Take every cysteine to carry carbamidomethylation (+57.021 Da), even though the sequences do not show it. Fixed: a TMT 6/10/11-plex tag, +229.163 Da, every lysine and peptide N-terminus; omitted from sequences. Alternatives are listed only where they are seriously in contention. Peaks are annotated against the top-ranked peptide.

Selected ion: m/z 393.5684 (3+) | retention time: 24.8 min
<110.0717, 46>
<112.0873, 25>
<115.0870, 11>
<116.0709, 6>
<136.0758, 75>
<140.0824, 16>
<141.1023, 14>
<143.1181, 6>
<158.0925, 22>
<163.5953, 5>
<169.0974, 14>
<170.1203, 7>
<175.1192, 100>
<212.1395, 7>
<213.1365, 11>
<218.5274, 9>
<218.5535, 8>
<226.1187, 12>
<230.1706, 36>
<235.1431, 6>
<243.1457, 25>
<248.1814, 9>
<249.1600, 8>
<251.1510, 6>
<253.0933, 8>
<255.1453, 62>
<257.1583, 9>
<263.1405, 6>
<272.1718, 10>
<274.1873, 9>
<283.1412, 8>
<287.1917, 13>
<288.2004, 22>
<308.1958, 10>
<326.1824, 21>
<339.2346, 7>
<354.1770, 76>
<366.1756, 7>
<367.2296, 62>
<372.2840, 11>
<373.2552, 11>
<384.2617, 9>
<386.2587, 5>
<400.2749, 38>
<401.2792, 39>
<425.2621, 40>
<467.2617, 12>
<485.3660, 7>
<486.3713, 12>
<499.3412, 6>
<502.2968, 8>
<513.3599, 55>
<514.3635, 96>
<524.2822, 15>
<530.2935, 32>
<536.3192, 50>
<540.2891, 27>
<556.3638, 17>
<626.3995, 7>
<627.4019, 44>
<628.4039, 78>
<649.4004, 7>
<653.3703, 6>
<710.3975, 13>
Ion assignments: 175.12 [y1 +R] | 274.19 [y2 +V] | 373.26 [y3 +V] | 536.32 [y4 +Y] | 649.40 [y5 +I] | 367.23 [b1 +H] | 530.29 [b2 +Y] | 158.09 [y1-NH3] | 257.16 [y2-NH3] | 339.23 [a1] | 502.30 [a2] | 110.07 [imm H] | 112.09 [imm R-NH3] | 136.08 [imm Y] | 230.17 [tag ion]
Sequences that fit:
#1 HYIYVVR (0.99)
Monoisotopic mass: 1177.6811 Da
Precursor mass error: +1.9 ppm
Matched intensity: 34%
Bonds covered: 6 of 6
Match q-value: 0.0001
Observed mass: 1177.683 Da
Order taken from the database: none

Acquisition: The material is from Rattus norvegicus. Conditions of this sample: material: adenohypophysis; multiplexed conditions: negative control and GnRH (gonadorelin) treated. Cleavage enzyme: trypsin. Instrument = Q Exactive HF; fragmentation = HCD.